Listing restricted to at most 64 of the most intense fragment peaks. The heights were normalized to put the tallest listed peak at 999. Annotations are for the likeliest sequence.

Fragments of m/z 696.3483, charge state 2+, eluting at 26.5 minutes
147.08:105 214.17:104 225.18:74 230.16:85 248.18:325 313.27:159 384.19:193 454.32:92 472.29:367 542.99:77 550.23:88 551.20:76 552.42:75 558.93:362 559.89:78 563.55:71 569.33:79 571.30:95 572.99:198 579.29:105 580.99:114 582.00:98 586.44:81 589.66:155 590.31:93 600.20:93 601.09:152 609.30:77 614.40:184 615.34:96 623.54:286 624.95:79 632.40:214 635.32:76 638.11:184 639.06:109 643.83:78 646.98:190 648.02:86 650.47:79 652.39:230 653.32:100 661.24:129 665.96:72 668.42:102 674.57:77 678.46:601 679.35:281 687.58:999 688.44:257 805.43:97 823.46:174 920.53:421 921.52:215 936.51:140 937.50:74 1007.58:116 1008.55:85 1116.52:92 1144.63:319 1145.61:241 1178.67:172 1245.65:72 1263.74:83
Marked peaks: 147.08 y1, 248.18 y2, 472.29 y4, 609.30 y5, 823.46 y7, 936.51 y8, 1178.67 y10, 646.98 y11++, 214.17 b2, 569.33 b5, 920.53 b8, 1007.58 b9, 1144.63 b10, 572.99 b10++, 1245.65 b11, 623.54 b11++, 230.16 y2-H2O, 454.32 y4-H2O, 805.43 y7-H2O, 580.99 y10-H2O++, 652.39 b6-H2O, 687.58 precursor-H2O++, 653.32 b6-H2O 13C, 921.52 b8 13C, 937.50 y8 13C, 1008.55 b9 13C, 1145.61 b10 13C
Sequence: VNNQLTLDSHTK and a sodium ion in place of a proton (+21.982 Da), position not fixed by the fragments (confidence 90%)

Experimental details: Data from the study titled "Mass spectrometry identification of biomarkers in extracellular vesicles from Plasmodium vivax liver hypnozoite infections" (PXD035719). The sample: material: plasma extracellular vesicles. The peptides come from proteins digested with trypsin. MS instrument: Orbitrap Fusion Lumos | fragmentation: HCD. Fragment masses are of low resolution, good to about 0.5 m/z.